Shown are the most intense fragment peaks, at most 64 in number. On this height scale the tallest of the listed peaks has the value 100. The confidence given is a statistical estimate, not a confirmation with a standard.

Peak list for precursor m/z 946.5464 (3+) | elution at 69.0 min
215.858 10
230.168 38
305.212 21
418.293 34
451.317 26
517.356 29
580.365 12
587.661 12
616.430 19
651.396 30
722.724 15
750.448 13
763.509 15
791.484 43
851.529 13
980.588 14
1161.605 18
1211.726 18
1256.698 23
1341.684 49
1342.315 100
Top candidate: (+304.21)-IVVFQYSDGK(+304.21)LQTVAEK(+304.21), 99%
Modifications: a TMTpro tag on the N-terminus, a TMTpro tag on K10 and a TMTpro tag on K17
Mass error: -12.2 ppm
Intensity explained: 43%
Bonds covered: 8 of 16
Explained peaks: 791.484: y_9²⁺ | 418.293: b_1 | 651.396: y_3 | 451.317: y_1 | 1256.698: b_8 | 305.212: tag ion | 616.430: b_3 | 763.509: b_4 | 851.529: y_5 | 580.365: y_2

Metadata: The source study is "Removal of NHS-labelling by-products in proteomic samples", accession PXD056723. The study covers Homo sapiens and Bos taurus. Sample conditions: strain: Expi293; material: cell line tryptic peptides; treatment: Tris quench. Proteolysis was carried out with trypsin. Spectra were recorded on Orbitrap Ascend using HCD fragmentation.